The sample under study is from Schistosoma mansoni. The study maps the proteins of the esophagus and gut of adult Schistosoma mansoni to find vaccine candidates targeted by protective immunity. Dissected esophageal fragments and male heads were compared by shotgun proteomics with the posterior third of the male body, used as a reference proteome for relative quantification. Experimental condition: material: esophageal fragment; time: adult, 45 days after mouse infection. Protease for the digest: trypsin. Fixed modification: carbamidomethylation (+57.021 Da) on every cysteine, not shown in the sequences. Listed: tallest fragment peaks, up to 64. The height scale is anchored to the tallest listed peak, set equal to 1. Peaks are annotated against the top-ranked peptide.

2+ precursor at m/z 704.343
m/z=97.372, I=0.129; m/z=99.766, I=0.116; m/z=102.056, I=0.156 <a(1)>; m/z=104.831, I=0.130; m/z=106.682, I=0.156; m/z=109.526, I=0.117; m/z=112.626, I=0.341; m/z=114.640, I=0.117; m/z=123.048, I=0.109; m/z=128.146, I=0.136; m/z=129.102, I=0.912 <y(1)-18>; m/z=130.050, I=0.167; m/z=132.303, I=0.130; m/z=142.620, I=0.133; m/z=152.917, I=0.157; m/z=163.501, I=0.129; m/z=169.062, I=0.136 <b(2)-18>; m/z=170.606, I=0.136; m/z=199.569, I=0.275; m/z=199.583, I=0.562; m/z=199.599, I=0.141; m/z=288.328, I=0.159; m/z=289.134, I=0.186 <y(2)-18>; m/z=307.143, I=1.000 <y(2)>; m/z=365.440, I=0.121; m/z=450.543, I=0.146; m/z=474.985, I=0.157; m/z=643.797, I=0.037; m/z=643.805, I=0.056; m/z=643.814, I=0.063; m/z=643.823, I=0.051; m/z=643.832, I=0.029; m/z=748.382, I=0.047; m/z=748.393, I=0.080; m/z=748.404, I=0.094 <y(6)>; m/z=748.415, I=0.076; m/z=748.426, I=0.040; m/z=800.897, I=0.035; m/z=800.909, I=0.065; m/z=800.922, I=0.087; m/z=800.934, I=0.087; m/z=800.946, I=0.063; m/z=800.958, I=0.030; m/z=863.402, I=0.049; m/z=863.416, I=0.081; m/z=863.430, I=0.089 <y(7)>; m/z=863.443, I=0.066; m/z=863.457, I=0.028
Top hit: EGETKDVDKVCK
Match probability: 0.90
Modifications: only the fixed ones
Theoretical neutral mass: 1406.6711 Da
Bonds covered: 3 of 11
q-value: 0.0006
Neutral mass: 1406.671 Da